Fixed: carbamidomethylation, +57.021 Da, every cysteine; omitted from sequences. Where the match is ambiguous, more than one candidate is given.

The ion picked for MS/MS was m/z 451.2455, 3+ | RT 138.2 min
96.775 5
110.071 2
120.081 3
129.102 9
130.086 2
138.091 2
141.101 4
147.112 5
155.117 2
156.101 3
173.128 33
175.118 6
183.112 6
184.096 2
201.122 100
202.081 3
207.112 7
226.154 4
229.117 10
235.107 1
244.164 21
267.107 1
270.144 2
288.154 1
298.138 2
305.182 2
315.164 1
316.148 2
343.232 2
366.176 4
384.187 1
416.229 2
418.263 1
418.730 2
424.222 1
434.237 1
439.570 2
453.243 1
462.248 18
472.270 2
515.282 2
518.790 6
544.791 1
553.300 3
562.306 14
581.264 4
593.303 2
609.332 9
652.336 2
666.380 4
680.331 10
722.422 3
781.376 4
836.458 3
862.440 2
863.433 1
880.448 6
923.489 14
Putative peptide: DLSLSNIHEVPK
Estimated probability: 99%
Other candidates: n/a
Molecular formula: C59H98N16O20
Peak labels:
147.112  y1
244.164  y2
343.232  y3
472.270  y4
609.332  y5
722.422  y6
836.458  y7
418.730  y7++
923.489  y8
462.248  y8++
518.790  y9++
562.306  y10++
229.117  b2
316.148  b3
880.448  b8
129.102  y1-H2O
130.086  y1-NH3
226.154  y2-H2O
453.243  y8-H2O++
553.300  y10-H2O++
298.138  b3-H2O
862.440  b8-H2O
201.122  a2
288.154  a3
202.081  internal-SN
267.107  internal-HE
315.164  internal-LSN
366.176  internal-HEV
110.071  immonium H

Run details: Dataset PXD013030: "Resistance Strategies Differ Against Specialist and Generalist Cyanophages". Experimental condition: organism: Synechococcus; treatment: cyanophage infection. The digestion used trypsin. The fragmentation method was HCD, and the measurements were made on Q Exactive.